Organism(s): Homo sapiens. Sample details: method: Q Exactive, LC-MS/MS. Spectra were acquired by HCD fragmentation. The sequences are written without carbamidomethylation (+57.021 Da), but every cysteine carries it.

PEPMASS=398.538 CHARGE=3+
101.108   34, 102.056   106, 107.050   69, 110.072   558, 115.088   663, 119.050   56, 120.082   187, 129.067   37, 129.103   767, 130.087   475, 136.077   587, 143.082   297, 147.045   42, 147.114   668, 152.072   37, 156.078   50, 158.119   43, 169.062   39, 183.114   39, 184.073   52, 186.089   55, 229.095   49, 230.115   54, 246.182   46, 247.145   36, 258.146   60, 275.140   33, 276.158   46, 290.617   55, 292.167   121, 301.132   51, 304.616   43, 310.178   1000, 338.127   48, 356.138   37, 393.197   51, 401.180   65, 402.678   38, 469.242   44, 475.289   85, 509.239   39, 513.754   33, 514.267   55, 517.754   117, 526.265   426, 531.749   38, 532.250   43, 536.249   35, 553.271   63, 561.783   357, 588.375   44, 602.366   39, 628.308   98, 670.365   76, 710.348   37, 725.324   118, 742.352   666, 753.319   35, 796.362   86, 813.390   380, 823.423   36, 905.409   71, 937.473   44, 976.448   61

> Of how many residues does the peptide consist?
A total of 10 residues.

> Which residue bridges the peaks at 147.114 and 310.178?
Delta = 163.064; match: tyrosine (Y) (residue mass 163.063).

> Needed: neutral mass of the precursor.
Computed: 1192.592 Da. Method: (m/z − 1.00728) × 3.

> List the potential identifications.
AANNLREDYK
Match probability: 99%

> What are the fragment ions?
immonium K at 101.108, immonium E at 102.056, a_2 at 115.088, y_1-H2O at 129.103, y_1-NH3 at 130.087, immonium Y at 136.077, b_2 at 143.082, y_1 at 147.114, internal AN at 186.089, internal NN at 229.095, y_2-H2O at 292.167, y_2 at 310.178, internal RED at 401.180, y_7^2+ at 469.242, internal LRED at 514.267, y_8-NH3^2+ at 517.754, y_8^2+ at 526.265, y_9-NH3^2+ at 553.271, y_9^2+ at 561.783, y_5 at 710.348, y_7 at 937.473

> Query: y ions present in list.
y1, y2, y5, y7, y8 and y9.